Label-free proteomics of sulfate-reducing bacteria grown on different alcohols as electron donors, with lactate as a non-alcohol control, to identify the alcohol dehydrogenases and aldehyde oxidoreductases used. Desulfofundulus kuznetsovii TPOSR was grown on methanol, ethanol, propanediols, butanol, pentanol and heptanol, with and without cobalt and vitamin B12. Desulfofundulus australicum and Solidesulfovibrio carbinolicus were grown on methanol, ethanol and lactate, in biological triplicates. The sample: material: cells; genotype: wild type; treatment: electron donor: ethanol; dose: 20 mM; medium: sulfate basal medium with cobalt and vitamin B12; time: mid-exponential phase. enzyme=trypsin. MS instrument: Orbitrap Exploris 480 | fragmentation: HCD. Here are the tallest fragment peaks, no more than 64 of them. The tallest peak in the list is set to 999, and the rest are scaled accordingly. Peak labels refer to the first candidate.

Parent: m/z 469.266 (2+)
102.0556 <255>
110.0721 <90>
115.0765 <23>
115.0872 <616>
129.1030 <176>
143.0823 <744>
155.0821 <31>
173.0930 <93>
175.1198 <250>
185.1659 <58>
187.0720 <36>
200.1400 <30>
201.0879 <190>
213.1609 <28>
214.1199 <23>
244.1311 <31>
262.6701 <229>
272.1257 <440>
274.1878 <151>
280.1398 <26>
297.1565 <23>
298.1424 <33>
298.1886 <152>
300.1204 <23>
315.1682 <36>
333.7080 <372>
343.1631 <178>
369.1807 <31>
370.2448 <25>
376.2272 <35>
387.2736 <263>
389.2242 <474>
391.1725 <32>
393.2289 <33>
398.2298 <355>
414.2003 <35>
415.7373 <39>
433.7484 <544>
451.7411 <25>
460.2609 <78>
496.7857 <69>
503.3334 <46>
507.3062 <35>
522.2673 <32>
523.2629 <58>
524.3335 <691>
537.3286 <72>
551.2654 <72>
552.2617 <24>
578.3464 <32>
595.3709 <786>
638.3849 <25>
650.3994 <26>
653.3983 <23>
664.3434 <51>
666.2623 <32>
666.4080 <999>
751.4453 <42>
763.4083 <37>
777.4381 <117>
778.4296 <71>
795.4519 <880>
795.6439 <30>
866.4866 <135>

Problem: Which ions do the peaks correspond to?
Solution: 175.1198: y1; 274.1878: y2; 387.2736: y3; 524.3335: y4; 262.6701: y4++; 595.3709: y5; 298.1886: y5++; 666.4080: y6; 333.7080: y6++; 795.4519: y7; 398.2298: y7++; 866.4866: y8; 433.7484: y8++; 143.0823: b2; 272.1257: b3; 343.1631: b4; 414.2003: b5; 551.2654: b6; 664.3434: b7; 763.4083: b8; 370.2448: y3-NH3; 507.3062: y4-NH3; 578.3464: y5-NH3; 777.4381: y7-H2O; 778.4296: y7-NH3; 389.2242: y7-H2O++; 115.0872: a2; 244.1311: a3; 315.1682: a4; 523.2629: a6; 460.2609: precursor-H2O++; 173.0930: internal-AE-CO; 185.1659: internal-LV-CO; 201.0879: internal-AE; 213.1609: internal-LV; 280.1398: internal-AAH; 393.2289: internal-AAHL; 102.0556: imm E; 110.0721: imm H

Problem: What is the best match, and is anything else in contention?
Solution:
1) AAEAAHLVR [99%]

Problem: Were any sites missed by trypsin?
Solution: No.

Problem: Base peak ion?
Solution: m/z 666.4080 is due to y6, that is, the last 6 residues (AAHLVR), charge 1+.

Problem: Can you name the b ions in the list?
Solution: b2, b3, b4, b5, b6, b7 and b8.